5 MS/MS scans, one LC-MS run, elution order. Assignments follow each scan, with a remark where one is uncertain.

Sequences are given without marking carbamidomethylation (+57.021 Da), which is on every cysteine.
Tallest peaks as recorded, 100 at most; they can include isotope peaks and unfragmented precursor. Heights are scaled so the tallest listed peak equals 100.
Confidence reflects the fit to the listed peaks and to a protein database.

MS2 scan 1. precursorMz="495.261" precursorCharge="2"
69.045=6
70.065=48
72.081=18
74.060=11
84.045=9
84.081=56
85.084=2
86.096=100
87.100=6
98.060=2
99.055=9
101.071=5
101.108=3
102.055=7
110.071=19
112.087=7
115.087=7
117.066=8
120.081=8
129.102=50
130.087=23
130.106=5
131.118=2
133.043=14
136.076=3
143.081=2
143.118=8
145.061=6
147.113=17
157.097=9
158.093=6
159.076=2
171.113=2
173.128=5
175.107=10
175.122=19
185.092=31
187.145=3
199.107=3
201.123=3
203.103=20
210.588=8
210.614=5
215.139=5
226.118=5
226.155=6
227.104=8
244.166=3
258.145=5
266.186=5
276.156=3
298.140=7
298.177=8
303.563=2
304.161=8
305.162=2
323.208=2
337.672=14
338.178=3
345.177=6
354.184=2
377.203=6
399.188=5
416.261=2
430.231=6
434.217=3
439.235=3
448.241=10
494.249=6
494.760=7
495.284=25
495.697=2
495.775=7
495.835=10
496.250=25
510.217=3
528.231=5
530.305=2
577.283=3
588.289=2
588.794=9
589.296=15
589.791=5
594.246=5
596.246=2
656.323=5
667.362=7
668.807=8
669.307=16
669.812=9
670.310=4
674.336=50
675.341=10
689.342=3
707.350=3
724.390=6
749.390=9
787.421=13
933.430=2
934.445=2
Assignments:
70.065 → imm. P
74.060 → a(1)
84.045 → imm. E-H2O
84.081 → imm. K-NH3
85.084 → imm. K-NH3 isotope
86.096 → imm. L/I
87.100 → imm. L/I isotope
101.108 → imm. K
102.055 → imm. E
129.102 → y(1)-H2O
130.087 → y(1)-NH3
130.106 → y(1)-H2O isotope
147.113 → y(1)
175.107 → a(2)
185.092 → b(2)-H2O
187.145 → internal TL-CO
199.107 → internal PE-CO
203.103 → b(2)
215.139 → internal TL
227.104 → internal PE
258.145 → y(2)-H2O
276.156 → y(2)
298.140 → internal PEA
298.177 → b(3)-H2O
337.672 → y(6)++
377.203 → y(3)
399.188 → internal PEAT
430.231 → y(4)-H2O
448.241 → y(4)
528.231 → internal PEATE
577.283 → y(5)
656.323 → y(6)-H2O
674.336 → y(6)
675.341 → y(6) isotope
787.421 → y(7)
Ranked matches:
1. TTLPEATEK [99%]

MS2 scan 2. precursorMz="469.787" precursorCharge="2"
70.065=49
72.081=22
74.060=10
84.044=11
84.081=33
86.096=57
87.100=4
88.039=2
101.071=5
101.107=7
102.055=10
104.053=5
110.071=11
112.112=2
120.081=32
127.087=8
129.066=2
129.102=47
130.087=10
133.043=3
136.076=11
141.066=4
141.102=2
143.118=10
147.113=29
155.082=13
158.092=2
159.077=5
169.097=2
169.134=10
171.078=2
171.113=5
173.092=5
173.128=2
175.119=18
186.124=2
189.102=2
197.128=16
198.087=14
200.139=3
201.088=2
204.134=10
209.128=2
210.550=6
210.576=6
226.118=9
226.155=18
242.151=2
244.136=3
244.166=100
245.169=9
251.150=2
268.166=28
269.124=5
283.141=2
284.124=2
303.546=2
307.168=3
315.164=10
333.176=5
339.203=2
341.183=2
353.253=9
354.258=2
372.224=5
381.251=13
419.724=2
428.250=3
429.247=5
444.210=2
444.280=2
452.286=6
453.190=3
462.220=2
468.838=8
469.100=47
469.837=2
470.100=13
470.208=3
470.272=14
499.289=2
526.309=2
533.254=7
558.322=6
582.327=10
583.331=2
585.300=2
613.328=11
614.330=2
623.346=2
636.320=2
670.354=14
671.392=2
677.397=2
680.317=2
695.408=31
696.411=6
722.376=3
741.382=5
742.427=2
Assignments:
70.065 → imm. P
84.081 → imm. K-NH3
86.096 → imm. L/I
87.100 → imm. L/I isotope
88.039 → imm. D
101.071 → internal GA-CO
101.107 → imm. K
112.112 → a(1)
129.066 → internal GA
129.102 → y(1)-H2O
130.087 → y(1)-NH3
147.113 → y(1)
169.134 → a(2)
197.128 → b(2)
200.139 → internal AK
226.155 → y(2)-H2O
242.151 → internal GAI
244.166 → y(2)
245.169 → y(2) isotope
268.166 → b(3)
315.164 → internal AKD
339.203 → b(7)-H2O++
341.183 → y(3)-H2O
353.253 → a(4)
354.258 → a(4) isotope
381.251 → b(4)
428.250 → internal IAKD
452.286 → b(5)
558.322 → y(5)
677.397 → b(7)-H2O
695.408 → b(7)
696.411 → b(7) isotope
Ranked matches:
1. [+26.0157]-LGAIAKDPK [85%]
2. something else [15%]

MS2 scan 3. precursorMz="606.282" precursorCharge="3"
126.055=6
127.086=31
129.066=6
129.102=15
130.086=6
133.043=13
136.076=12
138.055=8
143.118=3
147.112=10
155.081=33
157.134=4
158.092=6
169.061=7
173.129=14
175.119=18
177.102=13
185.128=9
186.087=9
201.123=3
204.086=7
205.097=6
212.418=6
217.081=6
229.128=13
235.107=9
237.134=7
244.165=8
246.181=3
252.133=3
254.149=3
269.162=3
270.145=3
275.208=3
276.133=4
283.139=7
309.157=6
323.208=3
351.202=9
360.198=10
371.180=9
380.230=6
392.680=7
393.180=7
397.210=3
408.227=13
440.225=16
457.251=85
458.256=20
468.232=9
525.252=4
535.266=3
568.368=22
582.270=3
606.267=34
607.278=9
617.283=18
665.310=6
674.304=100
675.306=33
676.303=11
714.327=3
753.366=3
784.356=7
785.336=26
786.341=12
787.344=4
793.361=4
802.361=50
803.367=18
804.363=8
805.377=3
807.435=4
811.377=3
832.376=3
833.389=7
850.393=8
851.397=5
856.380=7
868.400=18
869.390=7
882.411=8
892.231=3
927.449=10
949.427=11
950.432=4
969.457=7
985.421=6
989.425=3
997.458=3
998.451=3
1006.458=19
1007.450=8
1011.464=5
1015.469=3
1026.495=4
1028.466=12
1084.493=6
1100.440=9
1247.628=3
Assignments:
127.086 → a(2)
133.043 → imm. C(cam)
155.081 → b(2)
158.092 → y(1)-NH3
175.119 → y(1)
177.102 → internal GF-CO
186.087 → internal QG
205.097 → internal GF
229.128 → y(4)++
252.133 → b(3)
254.149 → internal PGV
276.133 → internal FQ
283.139 → internal PGQ
309.157 → b(4)
351.202 → internal PPGV
360.198 → y(3)
380.230 → a(5)
408.227 → b(5)
440.225 → y(4)-NH3
457.251 → y(4)
458.256 → y(4) isotope
617.283 → y(5)
674.304 → y(6)
675.306 → y(6) isotope
785.336 → y(7)-NH3
786.341 → y(7)-NH3 isotope
787.344 → y(7)-NH3 2nd isotope
802.361 → y(7)
803.367 → y(7) isotope
804.363 → y(7) 2nd isotope
949.427 → y(8)
950.432 → y(8) isotope
989.425 → y(9)-NH3
1006.458 → y(9)
Ranked matches:
1. GPPGVN[+0.9840]GTQGFQGCPGQR via the M+2 peak [85%]
2. GPPGVNGTQ[+0.9840]GFQGCPGQR via the M+2 peak [5%]

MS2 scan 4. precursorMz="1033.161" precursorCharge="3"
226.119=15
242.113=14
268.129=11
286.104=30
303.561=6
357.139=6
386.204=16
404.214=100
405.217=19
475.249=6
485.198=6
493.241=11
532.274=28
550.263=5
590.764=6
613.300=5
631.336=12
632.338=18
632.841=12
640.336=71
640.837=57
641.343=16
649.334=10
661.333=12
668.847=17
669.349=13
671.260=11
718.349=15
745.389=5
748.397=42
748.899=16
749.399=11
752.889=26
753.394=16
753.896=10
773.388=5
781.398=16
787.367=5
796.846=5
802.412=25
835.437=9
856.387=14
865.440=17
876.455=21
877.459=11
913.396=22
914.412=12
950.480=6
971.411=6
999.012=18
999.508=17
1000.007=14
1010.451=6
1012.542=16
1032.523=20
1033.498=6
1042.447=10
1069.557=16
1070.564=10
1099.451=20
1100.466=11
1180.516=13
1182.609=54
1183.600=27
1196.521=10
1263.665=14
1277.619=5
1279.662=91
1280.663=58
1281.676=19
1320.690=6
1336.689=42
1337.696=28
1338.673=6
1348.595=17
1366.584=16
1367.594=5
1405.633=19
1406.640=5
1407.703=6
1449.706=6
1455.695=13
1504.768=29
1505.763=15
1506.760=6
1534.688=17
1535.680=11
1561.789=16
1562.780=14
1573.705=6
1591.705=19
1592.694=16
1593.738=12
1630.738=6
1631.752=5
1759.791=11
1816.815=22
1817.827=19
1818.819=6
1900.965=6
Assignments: -
Ranked matches: not identified

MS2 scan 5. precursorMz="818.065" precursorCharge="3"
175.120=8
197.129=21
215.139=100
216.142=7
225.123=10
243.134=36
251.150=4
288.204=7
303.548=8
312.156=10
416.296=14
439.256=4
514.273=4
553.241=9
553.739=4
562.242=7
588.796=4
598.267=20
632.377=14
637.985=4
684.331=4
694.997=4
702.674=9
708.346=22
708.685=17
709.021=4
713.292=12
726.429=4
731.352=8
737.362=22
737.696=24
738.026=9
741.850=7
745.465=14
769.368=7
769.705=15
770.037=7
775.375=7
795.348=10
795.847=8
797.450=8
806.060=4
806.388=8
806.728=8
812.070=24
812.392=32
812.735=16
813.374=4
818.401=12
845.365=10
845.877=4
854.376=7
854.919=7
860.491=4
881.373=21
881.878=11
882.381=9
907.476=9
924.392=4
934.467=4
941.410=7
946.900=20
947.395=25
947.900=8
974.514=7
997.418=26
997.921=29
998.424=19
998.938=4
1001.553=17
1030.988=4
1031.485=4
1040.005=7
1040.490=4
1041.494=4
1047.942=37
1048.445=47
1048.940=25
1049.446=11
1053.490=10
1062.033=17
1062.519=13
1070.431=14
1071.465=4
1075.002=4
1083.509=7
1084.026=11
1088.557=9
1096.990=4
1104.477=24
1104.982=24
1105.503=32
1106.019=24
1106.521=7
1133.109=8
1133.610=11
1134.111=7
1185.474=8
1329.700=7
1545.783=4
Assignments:
215.139 → a(2)
216.142 → a(2) isotope
225.123 → b(2)-H2O
243.134 → b(2)
312.156 → b(3)-H2O
416.296 → y(3)
632.377 → y(5)
708.346 → y(18)+++
708.685 → y(18)+++ isotope
709.021 → y(18)+++ 2nd isotope
737.362 → y(19)+++
737.696 → y(19)+++ isotope
738.026 → y(19)+++ 2nd isotope
741.850 → y(12)++
745.465 → y(6)
812.070 → p-H2O+++
812.392 → p-NH3+++
854.919 → y(14)++
860.491 → y(7)
974.514 → y(8)
1053.490 → y(18)-NH3++
1062.033 → y(18)++
1088.557 → y(9)
1329.700 → y(11)
Ranked matches:
1. EISPDTTLLDLQNNDISELRK with a calcium ion in place of two protons (+37.947 Da); the site is not settled [90%]

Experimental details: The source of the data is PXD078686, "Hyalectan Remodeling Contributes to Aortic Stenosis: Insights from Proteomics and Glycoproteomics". Source species: Homo sapiens. Recorded for this sample: material: aortic valve leaflet; extract: 4 M guanidine hydrochloride extract (core matrisome), deglycosylated. Proteins were cut into peptides with trypsin. The peptide ions were fragmented by HCD; the mass spectrometer was Q Exactive HF.